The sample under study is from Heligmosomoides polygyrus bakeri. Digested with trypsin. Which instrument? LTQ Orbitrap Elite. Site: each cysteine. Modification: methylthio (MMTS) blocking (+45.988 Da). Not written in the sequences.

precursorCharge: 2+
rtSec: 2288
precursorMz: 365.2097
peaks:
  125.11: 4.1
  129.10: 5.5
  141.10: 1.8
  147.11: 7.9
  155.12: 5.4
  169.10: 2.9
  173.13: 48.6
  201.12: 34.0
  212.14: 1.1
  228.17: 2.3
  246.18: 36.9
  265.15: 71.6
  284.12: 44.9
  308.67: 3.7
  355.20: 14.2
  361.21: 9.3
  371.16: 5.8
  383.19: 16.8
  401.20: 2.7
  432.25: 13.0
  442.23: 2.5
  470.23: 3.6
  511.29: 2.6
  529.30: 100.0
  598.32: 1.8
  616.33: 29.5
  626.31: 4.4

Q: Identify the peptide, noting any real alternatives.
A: LSPADVK (99%)

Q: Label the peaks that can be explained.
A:
ion	m/z
y1-H2O	129.10
int(PA-CO)	141.10
y1	147.11
int(PA)	169.10
a2	173.13
b2	201.12
y2-H2O	228.17
y2	246.18
y5²⁺	265.15
int(PAD)	284.12
y6²⁺	308.67
y3	361.21
int(SPAD)	371.16
int(PADV)	383.19
y4	432.25
y5-H2O	511.29
y5	529.30
y6-H2O	598.32
y6	616.33

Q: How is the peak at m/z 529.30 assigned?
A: The peak at m/z 529.30 comes from y5, that is, the last 5 residues (PADVK), charge 1+.

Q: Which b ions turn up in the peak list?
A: b2.